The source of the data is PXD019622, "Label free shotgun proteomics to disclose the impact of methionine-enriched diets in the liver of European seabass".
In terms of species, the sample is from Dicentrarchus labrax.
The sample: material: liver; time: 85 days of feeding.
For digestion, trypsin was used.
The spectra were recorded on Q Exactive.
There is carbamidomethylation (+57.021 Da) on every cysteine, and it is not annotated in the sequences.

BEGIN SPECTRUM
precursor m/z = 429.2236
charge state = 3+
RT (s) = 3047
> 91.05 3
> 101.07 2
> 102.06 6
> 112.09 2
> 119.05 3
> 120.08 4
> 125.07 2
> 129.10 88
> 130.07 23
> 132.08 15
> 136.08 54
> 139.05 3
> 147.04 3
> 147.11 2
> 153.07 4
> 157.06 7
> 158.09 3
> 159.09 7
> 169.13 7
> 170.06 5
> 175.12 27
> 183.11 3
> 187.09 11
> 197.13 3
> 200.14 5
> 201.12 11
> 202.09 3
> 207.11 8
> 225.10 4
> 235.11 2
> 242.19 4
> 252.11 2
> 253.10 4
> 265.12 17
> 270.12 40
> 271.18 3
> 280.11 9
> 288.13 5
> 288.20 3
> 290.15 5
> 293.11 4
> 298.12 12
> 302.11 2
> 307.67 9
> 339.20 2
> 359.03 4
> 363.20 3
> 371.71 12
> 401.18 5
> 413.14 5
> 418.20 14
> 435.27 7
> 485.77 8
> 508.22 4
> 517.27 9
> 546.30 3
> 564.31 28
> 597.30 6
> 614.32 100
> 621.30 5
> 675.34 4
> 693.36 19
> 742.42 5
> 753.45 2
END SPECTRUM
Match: EWDLKPVQDR
Match probability: 0.99
Precursor error: +2.1 ppm; Matched intensity: 36%; Bond coverage: 7 of 9; Residues the ladder does not order: E1-W2, D3-L4
Labelled peaks: 175.12 y1+ | 290.15 y2+ | 418.20 y3+ | 517.27 y4+ | 614.32 y5+ | 307.67 y5++ | 742.42 y6+ | 371.71 y6++ | 485.77 y8++ | 158.09 y1-NH3+ | 401.18 y3-NH3+ | 597.30 y5-NH3+ | 363.20 y6-NH3++ | 298.12 b2-H2O+ | 413.14 b3-H2O+ | 102.06 a1+ | 288.13 a2+ | 101.07 imm Q | 112.09 imm R-NH3 | 159.09 imm W